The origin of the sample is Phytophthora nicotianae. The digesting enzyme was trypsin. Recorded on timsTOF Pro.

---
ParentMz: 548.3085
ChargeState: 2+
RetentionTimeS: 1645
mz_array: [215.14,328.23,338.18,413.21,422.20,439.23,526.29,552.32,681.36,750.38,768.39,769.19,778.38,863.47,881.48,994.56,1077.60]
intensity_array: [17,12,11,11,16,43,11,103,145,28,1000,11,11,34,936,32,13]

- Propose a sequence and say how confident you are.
  TLISEITYR 99%

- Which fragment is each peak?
  328.23 -> b3+; 338.18 -> y2+; 422.20 -> y3-NH3+; 439.23 -> y3+; 526.29 -> b5-H2O+; 552.32 -> y4+; 681.36 -> y5+; 750.38 -> y6-H2O+; 768.39 -> y6+; 863.47 -> y7-H2O+; 881.48 -> y7+; 994.56 -> y8+

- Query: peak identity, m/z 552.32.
  The ion at m/z 552.32 is y4+, corresponding to the last 4 residues (ITYR), charge 1+.

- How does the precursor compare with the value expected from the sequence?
  From the calculated m/z, 548.3059, an error of +4.8 ppm follows.

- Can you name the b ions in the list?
  b3.